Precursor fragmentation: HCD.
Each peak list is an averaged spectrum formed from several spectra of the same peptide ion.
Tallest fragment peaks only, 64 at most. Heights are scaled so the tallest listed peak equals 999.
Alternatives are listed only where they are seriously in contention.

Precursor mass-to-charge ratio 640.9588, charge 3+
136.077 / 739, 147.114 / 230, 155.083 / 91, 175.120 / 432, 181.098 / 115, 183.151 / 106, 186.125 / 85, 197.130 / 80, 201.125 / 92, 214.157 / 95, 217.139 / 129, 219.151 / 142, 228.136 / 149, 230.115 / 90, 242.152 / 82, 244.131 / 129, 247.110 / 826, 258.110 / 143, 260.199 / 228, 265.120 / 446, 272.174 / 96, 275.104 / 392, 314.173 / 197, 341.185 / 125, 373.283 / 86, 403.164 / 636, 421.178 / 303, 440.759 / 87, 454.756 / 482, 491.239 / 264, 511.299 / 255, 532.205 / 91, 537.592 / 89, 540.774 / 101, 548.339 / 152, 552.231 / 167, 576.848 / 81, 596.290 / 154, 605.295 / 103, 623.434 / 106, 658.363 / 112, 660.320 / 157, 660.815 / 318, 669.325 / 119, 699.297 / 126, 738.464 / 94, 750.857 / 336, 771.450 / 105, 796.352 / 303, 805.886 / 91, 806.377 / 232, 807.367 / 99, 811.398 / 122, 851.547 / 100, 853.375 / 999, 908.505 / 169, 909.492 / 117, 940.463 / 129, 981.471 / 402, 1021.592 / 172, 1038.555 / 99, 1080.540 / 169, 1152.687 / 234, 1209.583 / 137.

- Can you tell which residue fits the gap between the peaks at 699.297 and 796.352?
  Gap: 97.055 | Match: proline (P) | Residue mass: 97.053

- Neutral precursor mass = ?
  1919.855 Da, which is the difference m/z − 1.00728 multiplied by 3.

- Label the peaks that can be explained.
  175.120 (y1+ +R) | 552.231 (y4+ +MMD) | 699.297 (y5+ +F) | 796.352 (y6+ +P) | 853.375 (y7+ +G) | 981.471 (y8+ +K) | 491.239 (y8++) | 1080.540 (y9+ +V) | 540.774 (y9++) | 1209.583 (y10+ +E) | 605.295 (y10++) | 669.325 (y11++ +Q) | 421.178 (b3+ +EYQ) | 750.857 (b12++) | 596.290 (y10-H2O++) | 660.320 (y11-H2O++) | 660.815 (y11-NH3++) | 805.886 (y13-H2O++) | 806.377 (y13-NH3++) | 275.104 (b2-H2O+) | 403.164 (b3-H2O+) | 807.367 (b13-H2O++) | 265.120 (a2+) | 155.083 (int(GP)) | 186.125 (int(KG)) | 230.115 (int(QE-CO)) | 258.110 (int(QE)) | 136.077 (imm(Y))

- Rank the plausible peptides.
  EYQYQEVKGPFMMDR (99%)

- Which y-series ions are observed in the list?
  y1, y4, y5, y6, y7, y8, y9, y10 and y11.